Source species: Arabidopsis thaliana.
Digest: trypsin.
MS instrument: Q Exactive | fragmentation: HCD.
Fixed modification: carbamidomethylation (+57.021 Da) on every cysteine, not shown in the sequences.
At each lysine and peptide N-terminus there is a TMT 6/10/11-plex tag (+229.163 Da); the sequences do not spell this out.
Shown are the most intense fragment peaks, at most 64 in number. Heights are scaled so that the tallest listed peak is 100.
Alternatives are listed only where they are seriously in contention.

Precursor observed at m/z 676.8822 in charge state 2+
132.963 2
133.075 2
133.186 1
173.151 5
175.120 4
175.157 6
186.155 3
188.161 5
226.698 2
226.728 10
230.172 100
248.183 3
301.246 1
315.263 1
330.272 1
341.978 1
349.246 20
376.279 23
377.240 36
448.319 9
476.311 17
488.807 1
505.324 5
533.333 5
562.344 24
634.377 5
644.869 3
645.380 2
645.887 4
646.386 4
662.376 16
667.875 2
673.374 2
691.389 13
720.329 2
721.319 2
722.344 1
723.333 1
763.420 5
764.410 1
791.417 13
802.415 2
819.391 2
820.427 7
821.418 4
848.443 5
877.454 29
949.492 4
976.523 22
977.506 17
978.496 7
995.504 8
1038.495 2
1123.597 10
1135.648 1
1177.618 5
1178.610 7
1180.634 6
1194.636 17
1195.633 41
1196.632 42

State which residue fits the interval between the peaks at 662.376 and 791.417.
The observed gap, 129.041, agrees with the residue mass of glutamate (E), 129.043.

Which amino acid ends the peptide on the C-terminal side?
K = lysine.

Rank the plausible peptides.
FVGEEGEK
Reliability: 0.99
Alternative assignments: none in contention

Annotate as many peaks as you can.
y1 = 376.279 | y2 = 505.324 | y3 = 562.344 | y4 = 691.389 | y5 = 820.427 | y6 = 877.454 | y7 = 976.523 | b1 = 377.240 | b2 = 476.311 | b3 = 533.333 | b4 = 662.376 | b5 = 791.417 | b6 = 848.443 | y4-H2O = 673.374 | y5-H2O = 802.415 | a1 = 349.246 | a2 = 448.319 | a4 = 634.377 | a5 = 763.420 | precursor-H2O^2 = 667.875 | cleaved tag = 230.172 | y5+i = 821.418